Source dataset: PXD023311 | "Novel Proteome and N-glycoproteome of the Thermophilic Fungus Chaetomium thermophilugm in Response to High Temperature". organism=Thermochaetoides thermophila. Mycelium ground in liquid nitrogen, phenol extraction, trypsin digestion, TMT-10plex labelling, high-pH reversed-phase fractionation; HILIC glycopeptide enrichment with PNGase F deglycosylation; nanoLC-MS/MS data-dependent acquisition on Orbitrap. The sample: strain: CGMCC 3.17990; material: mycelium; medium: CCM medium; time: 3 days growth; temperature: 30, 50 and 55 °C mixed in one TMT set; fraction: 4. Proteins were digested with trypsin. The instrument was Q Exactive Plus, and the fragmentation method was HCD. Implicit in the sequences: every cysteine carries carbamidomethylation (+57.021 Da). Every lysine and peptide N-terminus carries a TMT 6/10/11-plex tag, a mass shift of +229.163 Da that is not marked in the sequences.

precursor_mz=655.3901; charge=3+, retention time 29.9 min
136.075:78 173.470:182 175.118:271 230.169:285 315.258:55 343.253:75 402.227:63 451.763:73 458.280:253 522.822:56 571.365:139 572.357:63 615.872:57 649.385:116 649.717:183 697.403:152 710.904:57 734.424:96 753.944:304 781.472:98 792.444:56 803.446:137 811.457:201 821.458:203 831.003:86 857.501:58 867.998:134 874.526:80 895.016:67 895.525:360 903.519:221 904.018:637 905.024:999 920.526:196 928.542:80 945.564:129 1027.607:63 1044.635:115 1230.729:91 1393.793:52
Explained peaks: y1 (175.12), y5 (874.53), y6 (945.56), y7 (1044.64), y7 2+ (522.82), y8 2+ (572.36), y9 (1230.73), y9 2+ (615.87), y10 (1393.79), y10 2+ (697.40), y11 2+ (753.94), y12 2+ (811.46), b1 (343.25), b2 (458.28), b3 (571.37), b4 (734.42), b5 (821.46), b6 (920.53), b10 2+ (781.47), b11 2+ (831.00), b12 2+ (895.53), y5-NH3 (857.50), y6-NH3 (928.54), y7-NH3 (1027.61), b5-H2O (803.45), a1 (315.26), precursor-H2O 3+ (649.39), precursor-NH3 3+ (649.72), imm(Y) (136.08), cleaved tag (230.17)
Interpretation: LDIYSVVANKVER [firm, 99%]
Modifications: only the fixed ones
Calculated mass: 1963.1508 Da
Error: -1.2 ppm
Bond coverage: 11 of 12
Species: Chaetomium thermophilum